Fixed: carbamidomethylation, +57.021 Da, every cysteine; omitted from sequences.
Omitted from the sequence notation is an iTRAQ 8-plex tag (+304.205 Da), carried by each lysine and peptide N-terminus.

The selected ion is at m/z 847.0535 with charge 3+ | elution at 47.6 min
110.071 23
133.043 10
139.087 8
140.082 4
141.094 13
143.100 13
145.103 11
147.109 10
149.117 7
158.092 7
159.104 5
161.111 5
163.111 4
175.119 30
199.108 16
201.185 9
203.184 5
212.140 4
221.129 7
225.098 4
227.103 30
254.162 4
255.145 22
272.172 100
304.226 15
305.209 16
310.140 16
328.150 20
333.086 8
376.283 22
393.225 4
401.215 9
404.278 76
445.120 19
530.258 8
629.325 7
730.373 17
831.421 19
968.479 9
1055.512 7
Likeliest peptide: VPETFCGDNCSHTTVEEPR
How sure: firm, 99%
Could also be: -
Theoretical neutral mass: 2538.1422 Da | Precursor mass error: -1.4 ppm | Matched intensity: 77% | Backbone bonds with an ion: 10 of 18 | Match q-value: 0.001 | Measured neutral mass: 2538.139 Da
What each peak is:
mz,ion
272.17,y2
404.28,b1
175.12,y1
227.10,internal-PE
110.07,imm H
255.15,y2-NH3
376.28,a1
328.15,internal-PET
831.42,y7
730.37,y6
199.11,internal-PE-CO
305.21,cleaved tag
310.14,internal-PET-H2O
133.04,imm C(cam)
401.22,y3
968.48,y8
530.26,y4
333.09,internal-CGD
629.33,y5
158.09,y1-NH3
1055.51,y9
225.10,internal-SH
254.16,y2-H2O

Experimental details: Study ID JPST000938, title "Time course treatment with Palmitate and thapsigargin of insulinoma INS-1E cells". Sample species: Rattus rattus. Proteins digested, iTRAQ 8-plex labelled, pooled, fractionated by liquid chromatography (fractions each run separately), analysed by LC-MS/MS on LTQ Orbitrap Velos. Sample conditions: material: INS-1E insulinoma cells; strain: INS-1E. Proteolysis: trypsin. Recorded with HCD fragmentation (instrument: LTQ Orbitrap Velos).